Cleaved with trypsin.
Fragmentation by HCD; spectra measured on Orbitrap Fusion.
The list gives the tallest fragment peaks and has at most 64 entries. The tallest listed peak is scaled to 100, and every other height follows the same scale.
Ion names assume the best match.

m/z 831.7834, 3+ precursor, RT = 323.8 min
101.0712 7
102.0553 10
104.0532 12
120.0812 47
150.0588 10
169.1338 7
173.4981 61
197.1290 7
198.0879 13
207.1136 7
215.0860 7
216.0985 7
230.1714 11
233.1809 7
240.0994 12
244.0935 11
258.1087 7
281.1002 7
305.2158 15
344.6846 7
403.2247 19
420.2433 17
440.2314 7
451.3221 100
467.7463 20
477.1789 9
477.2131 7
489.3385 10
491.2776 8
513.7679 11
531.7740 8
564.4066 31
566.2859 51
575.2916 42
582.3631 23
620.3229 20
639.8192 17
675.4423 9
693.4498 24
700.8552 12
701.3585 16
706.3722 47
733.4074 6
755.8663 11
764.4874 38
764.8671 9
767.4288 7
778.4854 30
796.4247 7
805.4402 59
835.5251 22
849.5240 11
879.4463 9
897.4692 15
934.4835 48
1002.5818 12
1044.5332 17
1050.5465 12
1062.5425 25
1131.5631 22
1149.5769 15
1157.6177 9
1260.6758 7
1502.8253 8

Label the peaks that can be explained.
451.3221 y1 +K[+304.2071], 582.3631 y2 +M, 778.4854 y4 +PV, 849.5240 y5 +A, 796.4247 b5, 897.4692 b6 +T, 1044.5332 b7 +F, 1157.6177 b8 +L, 1050.5465 y16-H2O++, 102.0553 imm(E), 104.0532 imm(M), 120.0812 imm(F), 305.2158 whole tag

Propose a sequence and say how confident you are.
[+304.2071]-AGFSETFLNEMIAPVMK[+304.2071], secure

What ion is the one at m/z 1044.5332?
The peak at m/z 1044.5332 is assigned to b7, which represents the first 7 residues (AGFSETF), charge 1+.